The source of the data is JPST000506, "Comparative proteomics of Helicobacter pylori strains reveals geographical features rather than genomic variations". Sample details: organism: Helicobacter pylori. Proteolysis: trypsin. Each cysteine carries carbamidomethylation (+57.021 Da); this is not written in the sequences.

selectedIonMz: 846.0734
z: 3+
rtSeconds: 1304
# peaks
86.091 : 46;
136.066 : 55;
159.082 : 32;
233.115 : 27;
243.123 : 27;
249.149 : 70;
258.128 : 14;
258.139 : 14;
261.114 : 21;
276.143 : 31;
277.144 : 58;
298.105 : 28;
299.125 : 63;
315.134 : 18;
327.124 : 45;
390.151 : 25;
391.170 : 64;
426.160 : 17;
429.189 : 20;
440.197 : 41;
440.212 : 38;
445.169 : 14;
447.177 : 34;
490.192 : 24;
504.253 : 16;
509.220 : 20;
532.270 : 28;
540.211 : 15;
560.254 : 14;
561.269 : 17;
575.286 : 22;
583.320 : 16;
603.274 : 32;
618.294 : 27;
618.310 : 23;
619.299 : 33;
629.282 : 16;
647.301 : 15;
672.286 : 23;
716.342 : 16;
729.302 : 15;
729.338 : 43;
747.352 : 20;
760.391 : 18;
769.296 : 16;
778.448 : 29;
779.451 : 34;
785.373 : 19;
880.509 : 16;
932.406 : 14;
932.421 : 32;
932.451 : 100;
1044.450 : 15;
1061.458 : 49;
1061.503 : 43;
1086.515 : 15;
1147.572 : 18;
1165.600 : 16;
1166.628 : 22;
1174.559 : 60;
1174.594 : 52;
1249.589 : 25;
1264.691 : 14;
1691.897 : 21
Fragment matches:
* 618.310 = y5
* 932.451 = y7
* 1061.503 = y8
* 1174.559 = y9
* 440.212 = b3
* 603.274 = b4
* 1249.589 = b10
* 729.338 = y6-NH3
* 1044.450 = y8-NH3
* 785.373 = b6-H2O
* 575.286 = a4
* 429.189 = internal-WQN
First choice: IYYYLSPYEGIIEWQNIDEK
Assignment confidence: 0.90
Modified residues: none | Formula: C121H170N24O36 | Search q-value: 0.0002 | Protein: Lytic transglycosylase domain-containing protein (F7218_07805, A0A7K1P222) | Taxon: Helicobacter pylori | Observed mass: 2535.198 Da | Order not shown by the fragments: I1-Y3, L5-G10, W14-Q15, N16-K20